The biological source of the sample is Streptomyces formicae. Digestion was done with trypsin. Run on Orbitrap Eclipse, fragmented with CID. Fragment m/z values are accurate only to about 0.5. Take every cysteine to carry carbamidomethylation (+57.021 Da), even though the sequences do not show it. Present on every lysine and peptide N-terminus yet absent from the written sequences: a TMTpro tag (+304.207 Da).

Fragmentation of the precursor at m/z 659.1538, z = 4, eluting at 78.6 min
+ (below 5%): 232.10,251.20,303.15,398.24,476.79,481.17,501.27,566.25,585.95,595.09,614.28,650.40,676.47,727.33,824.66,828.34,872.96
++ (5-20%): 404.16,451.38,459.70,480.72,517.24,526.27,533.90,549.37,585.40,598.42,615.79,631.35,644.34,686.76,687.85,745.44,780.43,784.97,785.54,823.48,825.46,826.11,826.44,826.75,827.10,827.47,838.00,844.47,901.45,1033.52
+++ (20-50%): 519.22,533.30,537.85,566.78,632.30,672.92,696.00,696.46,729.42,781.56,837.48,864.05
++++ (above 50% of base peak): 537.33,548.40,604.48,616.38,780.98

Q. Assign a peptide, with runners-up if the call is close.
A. KSQIPVIADIHFQPK
Reliability: high, 99%
Runners-up: none in contention

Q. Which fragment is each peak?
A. 780.98 b9++, 604.48 b11+++ or y13+++, 537.33 y6++, 548.40 y2, 533.30 b4++, 837.48 b10++, 696.46 b13+++, 823.48 y4, 784.97 y11++, 451.38 y1, 549.37 y2 M+1, 676.47 y3, 595.09 y7++

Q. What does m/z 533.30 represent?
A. Peak m/z 533.30 -> b4++: the first 4 residues (KSQI), charge 2+.